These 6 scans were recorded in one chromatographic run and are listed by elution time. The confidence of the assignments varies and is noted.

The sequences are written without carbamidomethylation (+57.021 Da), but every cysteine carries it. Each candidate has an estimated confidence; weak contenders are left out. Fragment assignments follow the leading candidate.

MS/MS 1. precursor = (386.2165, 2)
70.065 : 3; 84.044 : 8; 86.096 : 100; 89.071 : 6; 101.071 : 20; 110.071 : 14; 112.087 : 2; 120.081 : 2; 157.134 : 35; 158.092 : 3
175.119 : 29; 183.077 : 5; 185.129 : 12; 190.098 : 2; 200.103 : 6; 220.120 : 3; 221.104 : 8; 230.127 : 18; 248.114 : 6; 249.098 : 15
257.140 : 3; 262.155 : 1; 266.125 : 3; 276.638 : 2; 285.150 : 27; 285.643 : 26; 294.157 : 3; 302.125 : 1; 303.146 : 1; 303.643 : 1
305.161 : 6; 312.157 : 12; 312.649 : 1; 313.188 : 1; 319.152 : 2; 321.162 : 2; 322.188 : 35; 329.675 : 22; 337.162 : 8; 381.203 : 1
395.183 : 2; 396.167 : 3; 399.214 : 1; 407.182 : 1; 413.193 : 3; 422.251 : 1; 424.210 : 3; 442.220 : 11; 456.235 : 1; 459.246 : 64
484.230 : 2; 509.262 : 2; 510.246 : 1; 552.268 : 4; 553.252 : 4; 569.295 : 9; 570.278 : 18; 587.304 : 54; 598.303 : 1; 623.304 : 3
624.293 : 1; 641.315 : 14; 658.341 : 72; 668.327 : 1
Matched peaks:
y1 +R: 175.119
y5(2+): 322.188
b3 +GAH: 266.125
b4 +A: 337.162
b5 +F: 484.230
y1-NH3: 158.092
b3-H2O: 248.114
b4-H2O: 319.152
a2: 101.071
a5: 456.235
imm(L/I): 86.096
imm(H): 110.071
imm(R-NH3): 112.087
imm(F): 120.081
Rank 1: GAHAFLR [75%]

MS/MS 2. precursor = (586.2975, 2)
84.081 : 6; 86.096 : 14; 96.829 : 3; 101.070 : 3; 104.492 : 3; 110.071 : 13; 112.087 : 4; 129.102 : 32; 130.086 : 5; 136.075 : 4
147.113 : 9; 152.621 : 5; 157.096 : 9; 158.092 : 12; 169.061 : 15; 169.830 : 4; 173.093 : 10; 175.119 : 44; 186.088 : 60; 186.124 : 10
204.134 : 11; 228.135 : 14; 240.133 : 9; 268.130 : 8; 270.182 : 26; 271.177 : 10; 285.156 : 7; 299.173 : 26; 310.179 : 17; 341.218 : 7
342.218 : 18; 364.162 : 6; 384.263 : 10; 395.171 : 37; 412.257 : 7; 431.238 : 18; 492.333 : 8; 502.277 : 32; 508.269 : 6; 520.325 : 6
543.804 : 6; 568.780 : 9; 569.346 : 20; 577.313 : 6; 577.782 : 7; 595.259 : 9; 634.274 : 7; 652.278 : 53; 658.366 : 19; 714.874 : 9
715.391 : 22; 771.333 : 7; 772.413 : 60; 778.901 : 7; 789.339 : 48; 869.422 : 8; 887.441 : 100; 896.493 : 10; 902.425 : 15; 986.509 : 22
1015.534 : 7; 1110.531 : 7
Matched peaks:
y1 +R: 175.119
y5: 431.238
y6 +A: 502.277
y8 +GV: 658.366
y9 +G: 715.391
y10 +G: 772.413
y11 +D: 887.441
y12 +V: 986.509
b2 +AN: 186.088
b3 +V: 285.156
y11-H2O: 869.422
b2-NH3: 169.061
b3-NH3: 268.130
a2: 158.092
precursor-NH3(2+): 577.782
internal GV-CO: 129.102
internal GV: 157.096
internal GVA: 228.135
imm(R-NH3): 112.087
Rank 1: ANVDGGGVAGGAAR [98%]
Monoisotopic mass: 1170.5741 Da

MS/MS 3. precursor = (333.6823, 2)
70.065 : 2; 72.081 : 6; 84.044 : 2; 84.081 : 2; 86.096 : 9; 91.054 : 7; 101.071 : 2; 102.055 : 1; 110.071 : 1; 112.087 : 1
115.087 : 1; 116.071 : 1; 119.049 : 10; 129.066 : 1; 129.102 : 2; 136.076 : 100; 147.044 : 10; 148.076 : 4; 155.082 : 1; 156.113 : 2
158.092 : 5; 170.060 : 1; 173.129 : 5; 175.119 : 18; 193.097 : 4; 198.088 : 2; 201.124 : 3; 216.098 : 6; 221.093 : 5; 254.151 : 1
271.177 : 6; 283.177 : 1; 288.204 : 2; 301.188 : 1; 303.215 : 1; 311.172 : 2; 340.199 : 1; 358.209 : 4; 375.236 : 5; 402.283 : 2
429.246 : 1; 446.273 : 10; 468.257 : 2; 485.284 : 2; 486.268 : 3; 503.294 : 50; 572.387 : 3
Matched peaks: none
Rank 1: no reliable match

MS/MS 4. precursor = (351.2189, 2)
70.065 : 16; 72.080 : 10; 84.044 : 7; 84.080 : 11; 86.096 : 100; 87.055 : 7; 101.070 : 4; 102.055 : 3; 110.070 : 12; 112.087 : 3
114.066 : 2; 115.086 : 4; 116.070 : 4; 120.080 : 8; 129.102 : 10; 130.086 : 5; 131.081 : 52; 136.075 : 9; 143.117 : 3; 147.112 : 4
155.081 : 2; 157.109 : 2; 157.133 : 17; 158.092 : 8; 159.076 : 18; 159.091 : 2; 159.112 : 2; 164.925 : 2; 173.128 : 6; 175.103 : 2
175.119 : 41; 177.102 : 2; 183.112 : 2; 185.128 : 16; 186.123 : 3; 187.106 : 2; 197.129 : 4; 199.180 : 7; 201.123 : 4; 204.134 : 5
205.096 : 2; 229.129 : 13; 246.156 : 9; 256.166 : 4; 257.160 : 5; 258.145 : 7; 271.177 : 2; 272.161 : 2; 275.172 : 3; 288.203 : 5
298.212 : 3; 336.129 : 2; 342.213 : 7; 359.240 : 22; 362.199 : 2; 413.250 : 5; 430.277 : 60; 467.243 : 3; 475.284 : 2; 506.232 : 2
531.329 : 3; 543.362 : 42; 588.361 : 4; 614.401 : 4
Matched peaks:
y1 +R: 175.119
y2 +A: 246.156
y3 +L: 359.240
y4 +A: 430.277
y5 +L: 543.362
y6 +A: 614.401
b2 +SA: 159.076
b3 +L: 272.161
y1-H2O: 157.109
y1-NH3: 158.092
y2-NH3: 229.129
y4-NH3: 413.250
a2: 131.081
precursor-H2O(2+): 342.213
internal AL-CO: 157.133
internal AL: 185.128
internal ALA: 256.166
internal LAL: 298.212
imm(L/I): 86.096
imm(R-NH3): 112.087
Rank 1: SALALAR [95%]
Monoisotopic mass: 700.4232 Da

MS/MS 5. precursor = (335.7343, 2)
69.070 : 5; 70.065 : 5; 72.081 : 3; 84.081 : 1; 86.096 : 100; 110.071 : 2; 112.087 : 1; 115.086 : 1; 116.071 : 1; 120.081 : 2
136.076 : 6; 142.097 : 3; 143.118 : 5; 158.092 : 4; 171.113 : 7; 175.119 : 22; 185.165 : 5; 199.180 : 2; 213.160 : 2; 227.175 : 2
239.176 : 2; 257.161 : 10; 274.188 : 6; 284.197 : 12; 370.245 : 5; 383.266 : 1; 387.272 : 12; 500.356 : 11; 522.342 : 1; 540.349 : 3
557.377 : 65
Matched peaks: none
Rank 1: no peptide assigned

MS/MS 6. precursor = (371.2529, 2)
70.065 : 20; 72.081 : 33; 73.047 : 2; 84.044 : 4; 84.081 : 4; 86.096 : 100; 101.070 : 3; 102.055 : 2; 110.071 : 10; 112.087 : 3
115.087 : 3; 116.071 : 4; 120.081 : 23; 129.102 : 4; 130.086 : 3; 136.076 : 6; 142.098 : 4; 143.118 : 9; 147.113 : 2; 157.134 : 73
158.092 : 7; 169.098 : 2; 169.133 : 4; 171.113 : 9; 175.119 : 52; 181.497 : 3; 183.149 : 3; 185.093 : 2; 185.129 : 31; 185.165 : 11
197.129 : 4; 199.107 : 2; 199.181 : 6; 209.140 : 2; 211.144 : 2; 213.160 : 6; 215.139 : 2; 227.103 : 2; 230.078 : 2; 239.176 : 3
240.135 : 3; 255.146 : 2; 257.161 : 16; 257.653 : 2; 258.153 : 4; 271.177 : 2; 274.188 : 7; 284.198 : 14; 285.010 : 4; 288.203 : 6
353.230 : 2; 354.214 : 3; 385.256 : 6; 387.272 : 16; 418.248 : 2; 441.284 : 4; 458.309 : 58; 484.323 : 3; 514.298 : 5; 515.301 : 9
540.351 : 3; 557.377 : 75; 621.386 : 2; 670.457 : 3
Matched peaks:
y1 +R: 175.119
y2 +V: 274.188
y3 +L: 387.272
y4 +A: 458.309
y5 +V: 557.377
y6 +L: 670.457
b2 +AL: 185.129
b3 +V: 284.198
y1-NH3: 158.092
y2-NH3: 257.161
y4-NH3: 441.284
y5-NH3: 540.351
a2: 157.134
internal VA-CO: 143.118
internal VA: 171.113
internal LV-CO: 185.165
internal LV: 213.160
imm(V): 72.081
imm(L/I): 86.096
imm(R-NH3): 112.087
Rank 1: ALVALVR [95%]
Monoisotopic mass: 740.4909 Da

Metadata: The sample was sourced from Toxoplasma gondii ME49. Proteins were digested with trypsin. Acquisition instrument: Orbitrap Eclipse.